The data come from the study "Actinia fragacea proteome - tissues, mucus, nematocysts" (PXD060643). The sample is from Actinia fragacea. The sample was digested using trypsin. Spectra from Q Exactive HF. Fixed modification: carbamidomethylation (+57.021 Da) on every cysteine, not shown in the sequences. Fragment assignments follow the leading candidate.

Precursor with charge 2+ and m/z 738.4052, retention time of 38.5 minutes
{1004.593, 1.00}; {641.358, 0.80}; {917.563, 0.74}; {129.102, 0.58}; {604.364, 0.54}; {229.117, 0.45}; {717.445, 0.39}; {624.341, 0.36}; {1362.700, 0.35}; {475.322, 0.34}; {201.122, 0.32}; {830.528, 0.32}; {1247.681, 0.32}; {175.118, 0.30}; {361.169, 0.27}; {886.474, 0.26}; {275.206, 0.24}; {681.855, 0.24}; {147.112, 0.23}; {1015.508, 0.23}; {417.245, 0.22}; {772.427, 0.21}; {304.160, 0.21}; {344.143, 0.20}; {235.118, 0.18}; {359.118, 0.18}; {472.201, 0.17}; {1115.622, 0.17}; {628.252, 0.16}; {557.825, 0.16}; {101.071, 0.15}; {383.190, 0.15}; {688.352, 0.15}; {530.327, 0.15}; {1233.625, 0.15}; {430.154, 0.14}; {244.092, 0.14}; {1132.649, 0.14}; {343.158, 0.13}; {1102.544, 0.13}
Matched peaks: {"y(1) +K": 147.11, "y(2) +K": 275.21, "y(4) +SL": 475.32, "y(5) +E": 604.36, "y(6) +I": 717.45, "y(7) +L": 830.53, "y(8) +S": 917.56, "y(9) +S": 1004.59, "y(10) +Q": 1132.65, "y(11) +D": 1247.68, "y(11)^2+": 624.34, "y(12) +D": 1362.70, "y(12)^2+": 681.86, "b(2) +ID": 229.12, "b(3) +D": 344.14, "b(4) +Q": 472.20, "y(1)-18": 129.10, "y(10)-17": 1115.62, "y(10)-18^2+": 557.83, "b(6)-18": 628.25, "a(2)": 201.12, "internal DQ": 244.09, "internal DDQ": 359.12, "immonium Q": 101.07}
Putative IDs:
- IDDQSSLIESLKK - 0.90
PTMs: none
Elemental formula: C63H110N16O24
Explained intensity: 68%
Neutral mass: 1474.796 Da
Residues whose order the peaks leave open: S10-L11